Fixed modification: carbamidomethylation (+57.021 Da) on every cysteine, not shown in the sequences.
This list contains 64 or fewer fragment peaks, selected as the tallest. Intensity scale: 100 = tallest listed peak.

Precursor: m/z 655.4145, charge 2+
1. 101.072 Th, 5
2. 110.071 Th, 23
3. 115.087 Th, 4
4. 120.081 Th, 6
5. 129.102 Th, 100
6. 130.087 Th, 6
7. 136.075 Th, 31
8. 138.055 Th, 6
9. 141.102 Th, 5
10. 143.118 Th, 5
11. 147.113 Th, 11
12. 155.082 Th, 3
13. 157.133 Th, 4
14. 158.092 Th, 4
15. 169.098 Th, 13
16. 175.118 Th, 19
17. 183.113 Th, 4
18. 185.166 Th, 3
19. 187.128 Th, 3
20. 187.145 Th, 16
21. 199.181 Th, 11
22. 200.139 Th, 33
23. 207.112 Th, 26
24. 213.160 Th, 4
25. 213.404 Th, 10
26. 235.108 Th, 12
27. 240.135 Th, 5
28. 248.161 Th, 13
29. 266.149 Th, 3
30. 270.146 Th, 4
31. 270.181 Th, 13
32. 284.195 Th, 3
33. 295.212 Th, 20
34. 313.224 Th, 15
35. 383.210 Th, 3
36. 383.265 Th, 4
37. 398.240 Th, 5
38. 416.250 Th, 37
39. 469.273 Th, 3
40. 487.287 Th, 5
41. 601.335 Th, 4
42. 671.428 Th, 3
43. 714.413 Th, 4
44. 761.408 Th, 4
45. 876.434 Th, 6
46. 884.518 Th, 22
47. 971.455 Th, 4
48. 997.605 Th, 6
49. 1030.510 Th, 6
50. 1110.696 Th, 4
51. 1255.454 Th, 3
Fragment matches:
- 129.102: y(1)-18
- 130.087: y(1)-17
- 147.113: y(1)
- 183.113: b(2)-17
- 200.139: b(2)
- 240.135: int APA
- 248.161: y(2)
- 270.146: int PAT
- 284.195: int IIG
- 295.212: b(3)-18
- 313.224: b(3)
- 398.240: y(4)-18
- 416.250: y(4)
- 469.273: y(5)-18
- 487.287: y(5)
- 601.335: y(6)
- 714.413: y(7)
- 884.518: y(9)
- 997.605: y(10)
- 1110.696: y(11)
ID: AKIIGLLNAPATK
Confidence in the match: 50%
Lower-ranked matches: AKLIGLLNAPATK (50%)
I/L variants: identical fragment masses.
Precursor neutral mass: 1308.814 Da

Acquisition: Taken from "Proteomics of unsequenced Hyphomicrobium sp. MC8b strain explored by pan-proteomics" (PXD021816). Taxon: Hyphomicrobium sp. MC8b. Differential label-free shotgun proteomics of the unsequenced dichloromethane-degrading bacterium Hyphomicrobium sp. MC8b grown with dichloromethane or methanol as sole carbon source (five biological replicates each in the study), searched against a pan-proteome database of 13 Hyphomicrobium genomes. The aim was to identify proteins needed for dichloromethane degradation, notably the DcmA dehalogenase. The protease here was trypsin. Instrument = Q Exactive HF.